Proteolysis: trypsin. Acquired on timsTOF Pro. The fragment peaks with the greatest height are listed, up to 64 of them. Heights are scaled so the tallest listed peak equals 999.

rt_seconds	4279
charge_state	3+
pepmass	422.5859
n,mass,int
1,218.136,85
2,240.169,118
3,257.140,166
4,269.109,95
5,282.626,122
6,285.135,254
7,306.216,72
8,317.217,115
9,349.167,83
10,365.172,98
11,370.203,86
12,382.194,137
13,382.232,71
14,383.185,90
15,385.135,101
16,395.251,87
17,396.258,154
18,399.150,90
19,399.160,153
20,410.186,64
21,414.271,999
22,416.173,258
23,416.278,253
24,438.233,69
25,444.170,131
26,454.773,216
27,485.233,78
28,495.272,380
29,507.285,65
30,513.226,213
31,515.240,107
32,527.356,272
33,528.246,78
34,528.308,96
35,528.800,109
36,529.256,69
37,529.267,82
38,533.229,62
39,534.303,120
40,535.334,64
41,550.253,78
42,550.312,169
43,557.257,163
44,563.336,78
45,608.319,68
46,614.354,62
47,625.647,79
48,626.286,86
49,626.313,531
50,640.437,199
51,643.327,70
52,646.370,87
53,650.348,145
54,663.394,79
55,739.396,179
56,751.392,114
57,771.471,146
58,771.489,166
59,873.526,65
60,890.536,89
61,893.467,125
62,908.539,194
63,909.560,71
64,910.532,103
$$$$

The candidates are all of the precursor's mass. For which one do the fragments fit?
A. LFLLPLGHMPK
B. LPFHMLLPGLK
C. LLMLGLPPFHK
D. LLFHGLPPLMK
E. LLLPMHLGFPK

B, LPFHMLLPGLK. How many b and y ions match? 0 for A, 11 for B, 2 for C, 0 for D and 0 for E.

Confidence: 99%
Interpreted peaks: 317.217 y3 | 370.203 b6(2+) | 382.194 int. HML | 396.258 y4-H2O | 414.271 y4 | 416.173 int. FHM | 454.773 y8(2+) | 495.272 b4 | 513.226 int. PFHM | 527.356 y5 | 528.308 y9(2+) | 529.256 int. FHML | 626.313 b5 | 640.437 y6 | 739.396 b6 | 908.539 y8